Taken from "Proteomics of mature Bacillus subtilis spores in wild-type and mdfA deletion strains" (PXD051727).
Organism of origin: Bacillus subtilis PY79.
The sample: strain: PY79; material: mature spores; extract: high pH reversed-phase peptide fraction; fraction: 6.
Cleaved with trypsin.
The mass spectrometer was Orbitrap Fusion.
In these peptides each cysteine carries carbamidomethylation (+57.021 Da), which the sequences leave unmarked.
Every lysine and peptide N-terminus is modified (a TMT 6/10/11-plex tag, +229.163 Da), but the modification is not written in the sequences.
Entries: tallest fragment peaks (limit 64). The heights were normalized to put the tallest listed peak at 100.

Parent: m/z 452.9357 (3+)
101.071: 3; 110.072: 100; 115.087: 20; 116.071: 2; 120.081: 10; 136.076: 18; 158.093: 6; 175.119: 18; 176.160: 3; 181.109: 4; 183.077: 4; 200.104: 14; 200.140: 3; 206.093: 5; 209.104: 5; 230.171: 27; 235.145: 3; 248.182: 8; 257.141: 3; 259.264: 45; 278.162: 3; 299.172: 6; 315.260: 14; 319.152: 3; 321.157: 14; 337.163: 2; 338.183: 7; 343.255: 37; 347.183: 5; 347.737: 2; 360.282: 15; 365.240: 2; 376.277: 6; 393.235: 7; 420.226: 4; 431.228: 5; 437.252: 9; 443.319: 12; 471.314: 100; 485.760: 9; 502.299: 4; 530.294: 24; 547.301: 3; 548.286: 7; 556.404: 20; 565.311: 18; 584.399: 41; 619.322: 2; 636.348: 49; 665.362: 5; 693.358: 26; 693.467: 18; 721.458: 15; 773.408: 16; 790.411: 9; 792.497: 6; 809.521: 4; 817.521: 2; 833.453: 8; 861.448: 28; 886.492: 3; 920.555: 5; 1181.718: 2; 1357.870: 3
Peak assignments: y1 at 175.119, y2 at 338.183, y3 at 437.252, y4 at 565.311, y5 at 636.348, y6 at 773.408, y7 at 886.492, b1 at 343.255, b2 at 471.314, b3 at 584.399, b4 at 721.458, b5 at 792.497, b6 at 920.555, y1-NH3 at 158.093, y2-NH3 at 321.157, y3-NH3 at 420.226, y4-H2O at 547.301, y4-NH3 at 548.286, y5-NH3 at 619.322, a1 at 315.260, a2 at 443.319, a3 at 556.404, a4 at 693.467, int. HA-CO at 181.109, int. AQ at 200.104, int. HA at 209.104, int. AQV at 299.172, int. HAQ at 337.163, Imm-Q at 101.071, Imm-H at 110.072, Imm-Y at 136.076, tag ion at 230.171
Plausible peptides:
- IQLHAQVYR: near certain
Modifications: only the fixed ones; Elemental formula: C59[13C]4H102N17[15N]O15; Theoretical neutral mass: 1355.7877 Da; Precursor error: -1.8 ppm; Bonds covered: 8 of 8; Protein: Spore coat protein F (cotF, P23261); Residues: 121-129; Peptide ends: one end was not made by the enzyme; Order taken from the database: none